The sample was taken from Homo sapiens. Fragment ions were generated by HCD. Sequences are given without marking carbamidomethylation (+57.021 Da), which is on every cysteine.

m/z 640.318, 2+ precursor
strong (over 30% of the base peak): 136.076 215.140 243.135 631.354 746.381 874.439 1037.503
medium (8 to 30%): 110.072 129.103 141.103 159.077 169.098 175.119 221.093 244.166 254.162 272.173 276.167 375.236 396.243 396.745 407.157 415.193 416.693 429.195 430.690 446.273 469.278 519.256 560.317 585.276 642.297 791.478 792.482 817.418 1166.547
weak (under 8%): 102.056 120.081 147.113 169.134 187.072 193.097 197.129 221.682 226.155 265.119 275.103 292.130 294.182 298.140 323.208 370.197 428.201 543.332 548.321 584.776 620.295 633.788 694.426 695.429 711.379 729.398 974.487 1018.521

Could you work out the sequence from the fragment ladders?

Precursor m/z 640.318, charge 2+, neutral mass 1278.621 Da.

y ladder, read from the C-terminal end, beginning with water plus a proton (19.018):
y1 175.119: +156.101 = R
y2 276.167: +101.048 = T
y3 375.236: +99.069 = V
y4 446.273: +71.037 = A
y5 560.317: +114.044 = N
y6 631.354: +71.037 = A
y7 746.381: +115.027 = D
y8 817.418: +71.037 = A
y9 874.439: +57.021 = G
y10 1037.503: +163.064 = Y
y11 1166.547: +129.044 = E
From the end of the y ladder to the whole peptide (MH+): 113.08 = L/I

The matched peptide is LEYGADANAVTR, calculated mass 1278.620 Da. The masses do not tell L from I, so that choice is not read from the ladders.

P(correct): 99%
Assigned peaks: 102.056 is E immonium | 136.076 is Y immonium | 159.077 is int AD-CO | 175.119 is y1 | 187.072 is int AD | 193.097 is int YG-CO | 215.140 is a2 | 221.093 is int YG | 243.135 is b2 | 276.167 is y2 | 292.130 is int YGA | 375.236 is y3 | 407.157 is int YGAD | 446.273 is y4 | 519.256 is y10++ | 560.317 is y5 | 631.354 is y6 | 746.381 is y7 | 817.418 is y8 | 874.439 is y9 | 1037.503 is y10 | 1166.547 is y11